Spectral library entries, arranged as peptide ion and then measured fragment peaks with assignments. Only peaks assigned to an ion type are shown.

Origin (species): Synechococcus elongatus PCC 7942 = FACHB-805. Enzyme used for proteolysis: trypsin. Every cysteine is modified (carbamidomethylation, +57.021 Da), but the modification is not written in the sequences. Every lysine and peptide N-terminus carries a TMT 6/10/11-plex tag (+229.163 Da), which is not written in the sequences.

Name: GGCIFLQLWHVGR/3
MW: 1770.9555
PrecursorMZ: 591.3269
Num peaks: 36
110.072 309 imm H
112.087 88 imm R-17
120.081 999 imm F
158.093 85 y1-17
159.092 171 imm W
175.119 497 y1
209.140 92 HV-28 internal
230.170 606 tag ion
232.141 107 y2
233.165 44 IF-28 internal
234.638 53 y4^2
237.135 92 HV internal
242.150 81 LQ internal
261.160 29 IF internal
287.192 45 b1
319.164 30 y5-17^2
324.146 131 WH internal
331.208 132 y3
344.213 65 b2
423.214 43 WHV internal
437.230 44 LWH internal
451.242 61 y4-17
468.268 281 y4
476.249 170 a3
504.244 629 b3
589.333 262 a4
617.328 611 b4
654.347 299 y5
736.400 102 a5
764.396 428 b5
767.431 193 y6
849.484 37 a6
877.483 126 b6
895.490 162 y7
1005.541 105 b7
1008.576 83 y8
Confidence in the match: 99%

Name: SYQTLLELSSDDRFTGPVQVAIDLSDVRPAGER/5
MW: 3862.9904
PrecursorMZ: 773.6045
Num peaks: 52
112.087 82 imm R-17
120.081 376 imm F
136.076 381 imm Y
143.118 81 VA-28 internal
155.082 108 GP internal
157.134 130 AI-28 internal
158.093 87 y1-17
169.134 126 PV-28 internal
171.113 84 VA internal
175.119 629 y1
183.113 69 LS-18 internal
185.129 68 AI internal
197.129 111 PV internal
200.140 75 VQ-28 internal
201.124 123 LS internal
215.139 188 TL internal
228.135 101 VQ internal
230.170 613 tag ion
243.134 180 LE internal
254.150 69 GPV internal
300.156 109 AID internal
317.202 84 b1
392.725 999 y7^2
480.266 170 b2
529.273 268 y5
550.297 400 y10^2
607.811 124 y11^2
608.325 371 b3
664.352 187 y12^2
681.377 84 a4
691.362 307 b4-18
699.870 387 y13^2
709.372 774 b4
740.403 207 y14-18^2
749.405 258 y14^2
767.414 102 y7-17
794.463 90 a5
800.089 100 y22^3
804.442 80 b5-18
804.926 100 y15-17^2
813.433 119 y15^2
813.935 129 y15^2 isotope
822.456 599 b5
896.455 100 y25^3
934.149 73 y26^3
934.479 221 y26^3 isotope
935.544 135 b6
969.471 91 y9-17
1022.018 134 b16^2
1022.517 198 b16^2 isotope
1064.583 249 b7
1197.580 83 y11-17
Confidence in the match: 99%

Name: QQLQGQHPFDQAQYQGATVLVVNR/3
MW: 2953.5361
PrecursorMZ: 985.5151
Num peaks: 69
110.072 731 imm H
120.081 41 imm F
136.076 61 imm Y
158.092 38 y1-17
175.119 217 y1
186.087 47 QG internal
213.160 48 VL internal
217.134 159 PF-28 internal
230.170 190 tag ion
235.119 100 HP internal
244.093 58 DQ internal
245.128 103 PF internal
272.135 98 y2-17
289.162 62 y2
314.145 38 QGQ internal
330.233 53 a1
358.228 183 b1
360.155 239 PFD internal
371.204 54 y3-17
388.230 164 y3
391.162 41 FDQ internal
486.288 346 b2
487.297 127 y4
488.214 193 PFDQ internal
516.283 40 b7-18^2
525.289 304 b7^2
559.252 124 PFDQA internal
571.377 88 a3
573.814 55 b8^2
599.372 379 b3
687.310 75 PFDQAQ internal
699.446 73 y6
704.862 448 b10^2
727.430 282 b4
768.892 302 b11^2
784.453 284 b5
800.501 116 y7
804.414 149 b12^2
868.439 104 b13^2
871.535 95 y8
884.514 260 a6
895.486 36 b6-17
912.510 999 b6
928.557 501 y9
949.971 47 b14^2
1013.018 37 y18-18^2
1021.576 205 a7
1032.542 81 b7-17
1038.606 39 y10-18
1039.591 67 y10-17
1049.569 551 b7
1056.616 333 y10
1202.663 40 y11-17
1219.680 458 y11
1329.723 35 y12-18
1330.718 109 y12-17
1347.741 266 y12
1408.707 48 b10
1418.773 260 y13
1529.808 156 y14-17
1546.834 207 y14
1644.829 55 y15-17
1661.864 116 y15
1662.860 135 y15 isotope
1808.924 64 y16
1887.957 38 y17-18
1888.954 75 y17-17
1905.984 267 y17
1906.989 363 y17 isotope
Confidence in the match: 99%

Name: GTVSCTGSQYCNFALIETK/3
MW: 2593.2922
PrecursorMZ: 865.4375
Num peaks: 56
120.081 224 imm F
133.043 207 imm C(cam)
136.076 535 imm Y
145.061 41 GS internal
157.134 38 AL-28 internal
185.129 40 AL internal
198.087 39 SQ-18 internal
199.181 58 LI-28 internal
216.098 69 SQ internal
227.175 37 LI internal
230.170 838 tag ion
234.124 73 NF-28 internal
243.133 39 IE internal
255.108 50 GSQ-18 internal
262.119 139 NF internal
273.119 42 GSQ internal
275.081 200 CN internal
287.192 35 b1
324.102 89 YC internal
332.197 33 FAL internal
333.156 94 NFA internal
374.167 44 TGSQ internal
376.276 604 y1
388.239 130 b2
422.149 188 CNF internal
438.143 65 YCN internal
459.313 122 a3
477.324 769 y2
487.308 374 b3
493.186 32 CNFA internal
556.328 51 b4-18
574.340 253 b4
585.212 56 YCNF internal
588.356 174 y3-18
606.366 999 y3
706.375 91 a5
719.450 864 y4
734.370 285 b5
807.422 64 a6
832.534 497 y5
835.418 330 b6
892.440 275 b7
903.572 396 y6
951.472 77 a8
961.465 119 b8-18
979.472 319 b8
1050.642 92 y7
1079.534 113 a9
1089.521 132 b9-18
1107.531 558 b9
1164.681 60 y8
1242.593 49 a10
1270.594 271 b10
1324.710 45 y9
1430.630 82 b11
1544.669 85 b12
Confidence in the match: 99%

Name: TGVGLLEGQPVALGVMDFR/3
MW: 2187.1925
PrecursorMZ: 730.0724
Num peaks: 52
112.087 35 imm R-17
120.081 244 imm F
143.118 25 GL-28 internal
157.097 24 GV internal
157.134 36 AL-28 internal
158.093 82 y1-17
169.061 110 EG-18 internal
169.134 393 PV-28 internal
171.113 38 GL internal
175.119 317 y1
185.129 38 AL internal
186.087 158 GQ internal
187.072 26 EG internal
197.129 248 PV internal
215.139 69 LE-28 internal
226.119 24 QP internal
230.170 320 tag ion
242.150 33 ALG internal
243.134 121 LE internal
268.166 232 PVA internal
300.156 22 LEG internal
305.161 81 y2-17
322.188 801 y2
331.218 54 b1
388.240 63 b2
403.164 23 GVMD internal
420.188 35 y3-17
437.214 36 y3
438.271 37 PVALG internal
459.313 62 a3
487.308 153 b3
537.341 24 PVALGV internal
544.329 566 b4
551.229 37 y4-17
568.255 50 y4
629.418 262 a5
657.414 999 b5
667.324 43 y5
724.344 311 y6
742.502 65 a6
770.497 410 b6
837.429 195 y7
871.548 28 a7
899.539 194 b7
908.466 375 y8
956.562 131 b8
1007.535 109 y9
1056.625 93 a9
1084.621 212 b9
1104.588 585 y10
1272.643 30 y12-17
1289.667 23 y12
Confidence in the match: 99%